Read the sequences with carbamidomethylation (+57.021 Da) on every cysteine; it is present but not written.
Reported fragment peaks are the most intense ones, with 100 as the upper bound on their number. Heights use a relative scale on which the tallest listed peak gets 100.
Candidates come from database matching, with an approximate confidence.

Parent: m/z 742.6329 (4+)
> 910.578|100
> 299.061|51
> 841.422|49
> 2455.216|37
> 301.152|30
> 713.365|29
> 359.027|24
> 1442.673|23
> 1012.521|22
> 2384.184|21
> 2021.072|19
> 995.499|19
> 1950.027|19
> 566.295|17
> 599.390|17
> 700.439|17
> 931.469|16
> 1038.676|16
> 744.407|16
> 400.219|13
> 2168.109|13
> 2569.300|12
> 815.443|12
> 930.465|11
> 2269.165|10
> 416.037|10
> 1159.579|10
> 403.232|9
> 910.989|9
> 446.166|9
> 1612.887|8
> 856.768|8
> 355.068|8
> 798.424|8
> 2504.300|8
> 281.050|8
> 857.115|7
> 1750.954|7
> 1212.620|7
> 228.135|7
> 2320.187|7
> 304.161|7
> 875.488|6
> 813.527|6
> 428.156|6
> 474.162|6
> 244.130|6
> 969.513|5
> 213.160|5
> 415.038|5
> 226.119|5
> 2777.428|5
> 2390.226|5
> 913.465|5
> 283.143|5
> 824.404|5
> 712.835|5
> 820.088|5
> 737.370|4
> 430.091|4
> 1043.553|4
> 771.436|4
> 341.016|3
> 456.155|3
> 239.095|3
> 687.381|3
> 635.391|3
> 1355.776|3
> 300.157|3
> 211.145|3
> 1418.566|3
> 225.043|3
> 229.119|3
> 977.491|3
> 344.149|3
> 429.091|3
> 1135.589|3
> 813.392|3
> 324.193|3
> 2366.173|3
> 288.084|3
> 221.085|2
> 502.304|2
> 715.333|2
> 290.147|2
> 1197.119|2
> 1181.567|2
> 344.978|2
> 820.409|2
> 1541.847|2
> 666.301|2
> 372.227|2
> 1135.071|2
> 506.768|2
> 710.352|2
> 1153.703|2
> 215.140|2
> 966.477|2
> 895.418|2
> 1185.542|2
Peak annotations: y5 = 599.390; y6 +T = 700.439; y7 +I = 813.527; y8 +P = 910.578; y9 +K = 1038.676; y10 +D = 1153.703; y12 +AM = 1355.776; y13 +W = 1541.847; y13++ = 771.436; y14 +A = 1612.887; y15++ +H = 875.488; y16++ +A = 910.989; y17 +E = 1950.027; y18 +A = 2021.072; y19 +M(ox) = 2168.109; y20 +T = 2269.165; y20++ = 1135.071; y21 +D = 2384.184; y22 +A = 2455.216; y23+++ +L = 856.768; b3 +TAQ = 301.152; b4 +V = 400.219; y14-NH3++ = 798.424; y21-CH4SO = 2320.187; y21-H2O = 2366.173; y23-CH4SO = 2504.300; y25-H2O = 2777.428; b3-H2O = 283.143; a4 = 372.227; int(PI) = 211.145; int(VL) = 213.160; int(IT) = 215.140; int(QV) = 228.135; int(DK) = 244.130; int(LAD) = 300.157
Candidate sequences:
1. TAQVLADTM(ox)AEAHAWAMDKPITPTLIR (99%)
Modified residues: oxidation on M9
Molecular formula: C130H211N35O40S2
Mass error: +1.0 ppm
Matched intensity: 45%
Cleavages seen: 19 of 26
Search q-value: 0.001
Residues whose order the peaks leave open: T1-Q3, A16-M17, P23-R27

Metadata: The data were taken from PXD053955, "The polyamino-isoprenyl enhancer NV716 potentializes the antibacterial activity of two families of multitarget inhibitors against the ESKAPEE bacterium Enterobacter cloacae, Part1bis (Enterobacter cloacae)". Organism of origin: Enterobacter cloacae. Experimental condition: strain: ATCC 23355; material: cell lysate; extract: streptavidin enrichment of click-labelled proteins. Digest: trypsin. Acquired on Q Exactive Plus. Fragments with a clear isotope pattern were recalculated as singly charged ions.